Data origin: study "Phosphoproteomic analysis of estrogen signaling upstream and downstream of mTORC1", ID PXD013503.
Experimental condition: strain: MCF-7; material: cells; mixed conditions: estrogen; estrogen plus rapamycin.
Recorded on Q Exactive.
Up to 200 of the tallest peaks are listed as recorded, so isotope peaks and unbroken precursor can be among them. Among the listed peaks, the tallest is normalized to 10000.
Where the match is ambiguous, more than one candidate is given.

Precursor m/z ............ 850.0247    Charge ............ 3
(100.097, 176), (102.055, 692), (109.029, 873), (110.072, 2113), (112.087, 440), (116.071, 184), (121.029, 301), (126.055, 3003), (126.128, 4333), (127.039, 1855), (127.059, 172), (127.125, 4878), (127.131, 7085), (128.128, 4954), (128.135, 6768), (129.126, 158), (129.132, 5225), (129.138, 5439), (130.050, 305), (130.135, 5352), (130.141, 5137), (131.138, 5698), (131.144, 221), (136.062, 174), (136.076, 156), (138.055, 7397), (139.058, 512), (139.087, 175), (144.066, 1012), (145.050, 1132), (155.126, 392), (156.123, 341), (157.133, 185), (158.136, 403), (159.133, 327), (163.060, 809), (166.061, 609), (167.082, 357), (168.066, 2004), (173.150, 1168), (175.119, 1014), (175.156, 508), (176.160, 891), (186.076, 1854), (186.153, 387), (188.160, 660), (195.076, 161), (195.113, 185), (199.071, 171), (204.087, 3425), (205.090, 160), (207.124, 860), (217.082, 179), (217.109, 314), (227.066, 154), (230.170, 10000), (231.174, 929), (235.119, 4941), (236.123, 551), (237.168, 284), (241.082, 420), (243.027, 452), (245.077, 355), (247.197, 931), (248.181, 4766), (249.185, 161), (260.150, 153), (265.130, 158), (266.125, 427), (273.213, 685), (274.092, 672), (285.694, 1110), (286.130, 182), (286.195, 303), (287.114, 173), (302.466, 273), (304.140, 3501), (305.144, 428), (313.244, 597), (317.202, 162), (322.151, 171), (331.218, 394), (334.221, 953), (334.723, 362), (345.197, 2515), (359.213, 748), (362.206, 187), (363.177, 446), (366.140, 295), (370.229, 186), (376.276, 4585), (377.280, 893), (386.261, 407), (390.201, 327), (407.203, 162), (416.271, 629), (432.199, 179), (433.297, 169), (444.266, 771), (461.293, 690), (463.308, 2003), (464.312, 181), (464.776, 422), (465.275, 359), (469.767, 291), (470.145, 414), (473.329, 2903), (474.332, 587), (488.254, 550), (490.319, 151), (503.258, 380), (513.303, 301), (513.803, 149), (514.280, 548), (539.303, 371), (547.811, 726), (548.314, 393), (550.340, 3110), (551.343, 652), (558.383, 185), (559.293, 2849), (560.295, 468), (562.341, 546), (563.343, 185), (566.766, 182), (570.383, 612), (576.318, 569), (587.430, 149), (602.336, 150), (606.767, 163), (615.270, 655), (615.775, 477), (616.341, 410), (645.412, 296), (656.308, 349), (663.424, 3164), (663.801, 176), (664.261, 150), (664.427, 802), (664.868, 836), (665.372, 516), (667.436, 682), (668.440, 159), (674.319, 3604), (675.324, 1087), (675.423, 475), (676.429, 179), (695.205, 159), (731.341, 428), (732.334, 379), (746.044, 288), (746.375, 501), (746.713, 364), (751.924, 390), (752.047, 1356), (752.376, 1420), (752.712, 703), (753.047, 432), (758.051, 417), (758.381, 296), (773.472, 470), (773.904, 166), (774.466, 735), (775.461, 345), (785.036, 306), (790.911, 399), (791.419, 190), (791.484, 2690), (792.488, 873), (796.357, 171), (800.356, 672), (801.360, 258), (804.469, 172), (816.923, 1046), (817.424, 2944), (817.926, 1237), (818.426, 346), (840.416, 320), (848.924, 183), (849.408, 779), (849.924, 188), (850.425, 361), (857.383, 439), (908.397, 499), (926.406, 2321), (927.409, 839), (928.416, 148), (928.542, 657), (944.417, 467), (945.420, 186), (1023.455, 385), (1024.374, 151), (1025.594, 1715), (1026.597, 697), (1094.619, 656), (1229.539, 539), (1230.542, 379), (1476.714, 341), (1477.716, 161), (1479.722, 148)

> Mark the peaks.
mz,ion
376.276,y(1)
463.308,y(2)
550.340,y(3)
663.424,y(4)
791.484,y(5)
928.542,y(6)
464.776,y(6)++
1025.594,y(7)
513.303,y(7)++
345.197,b(1)
444.266,b(2)
559.293,b(3)
674.319,b(4)
731.341,b(5)
645.412,y(4)-H2O
773.472,y(5)-H2O
1094.619,y(8)-H3PO4
547.811,y(8)-H3PO4++
616.341,y(9)-H3PO4++
664.868,y(10)-H3PO4++
656.308,b(4)-H2O
800.356,b(6)-H3PO4
857.383,b(7)-H3PO4
1024.374,b(8)-H3PO4
317.202,a(1)
416.271,a(2)
363.177,PHQ internal
110.072,imm. H
230.170,whole tag
126.128,reporter
127.125,reporter
127.131,reporter
128.128,reporter
128.135,reporter
129.126,reporter
129.132,reporter
129.138,reporter
130.135,reporter
130.141,reporter
131.138,reporter
131.144,reporter
231.174,whole tag isotope
377.280,y(1) isotope
464.312,y(2) isotope
465.275,y(6)++ isotope
513.803,y(7)++ isotope
548.314,y(8)-H3PO4++ isotope
551.343,y(3) isotope
560.295,b(3) isotope
664.427,y(4) isotope
665.372,y(10)-H3PO4++ isotope
675.324,b(4) isotope
732.334,b(5) isotope
792.488,y(5) isotope
801.360,b(6)-H3PO4 isotope
1026.597,y(7) isotope

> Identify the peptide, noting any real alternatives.
(tmt)-DVDDGS(ph)GS(ph)PHS(ph)PHQLSSK(tmt)
How sure: 0.99

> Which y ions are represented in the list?
y1, y2, y3, y4, y5, y6 and y7.

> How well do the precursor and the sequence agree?
Calculation gives m/z 850.0235, hence an error of +1.4 ppm.

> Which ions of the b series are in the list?
b1, b2, b3, b4 and b5.

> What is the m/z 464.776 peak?
The peak at m/z 464.776 belongs to y(6)++, i.e. the last 6 residues (HQLSSK), charge 2+.